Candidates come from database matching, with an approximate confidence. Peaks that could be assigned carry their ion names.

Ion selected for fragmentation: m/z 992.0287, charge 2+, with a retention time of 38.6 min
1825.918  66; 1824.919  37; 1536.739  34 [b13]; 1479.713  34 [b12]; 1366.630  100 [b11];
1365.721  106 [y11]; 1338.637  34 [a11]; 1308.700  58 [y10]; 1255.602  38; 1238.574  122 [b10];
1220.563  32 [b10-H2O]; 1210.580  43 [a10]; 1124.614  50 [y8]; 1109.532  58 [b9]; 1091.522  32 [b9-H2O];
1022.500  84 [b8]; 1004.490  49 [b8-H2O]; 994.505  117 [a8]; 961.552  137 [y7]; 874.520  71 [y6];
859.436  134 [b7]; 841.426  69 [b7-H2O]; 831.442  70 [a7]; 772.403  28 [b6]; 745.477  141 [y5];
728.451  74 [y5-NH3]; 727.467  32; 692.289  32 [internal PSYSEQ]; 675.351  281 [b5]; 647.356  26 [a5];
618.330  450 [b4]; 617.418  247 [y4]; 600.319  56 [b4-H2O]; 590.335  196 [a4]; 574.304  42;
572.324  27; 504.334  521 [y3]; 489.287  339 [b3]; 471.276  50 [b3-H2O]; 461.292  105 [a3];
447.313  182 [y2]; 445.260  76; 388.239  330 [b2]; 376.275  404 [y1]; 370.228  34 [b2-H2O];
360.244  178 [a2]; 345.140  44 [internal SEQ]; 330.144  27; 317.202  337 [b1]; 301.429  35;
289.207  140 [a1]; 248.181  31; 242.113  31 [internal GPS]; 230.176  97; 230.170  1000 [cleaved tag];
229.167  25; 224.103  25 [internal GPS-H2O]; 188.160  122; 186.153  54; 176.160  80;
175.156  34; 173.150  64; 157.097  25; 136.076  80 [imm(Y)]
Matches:
1. [TMT6plex]-SATEGPSYSEQLGAK[TMT6plex] | 99%
Mods: a TMT 6/10/11-plex tag on the N-terminus and a TMT 6/10/11-plex tag on K15; Elemental formula: C80[13C]8H141N19[15N]2O30; Theoretical neutral mass: 1982.0362 Da; Error: +3.3 ppm; Backbone bonds with an ion: 14 of 14; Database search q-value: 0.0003; Protein match: Cyclin-dependent kinase-like 5 (Cdkl5, A0A0G2JGW6); Residues: 919-933

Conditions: The sample comes from Mus musculus. Hippocampus extracted with RIPA; insoluble pellet in 8 M urea/2% SDS, in-gel digestion, TMT labeling, basic pH RP-HPLC into 80 fractions, 2.5 h C18 nanoLC gradient, Q Exactive HF data-dependent MS/MS. Digest: trypsin. Instrument: Q Exactive HF; fragmentation: HCD.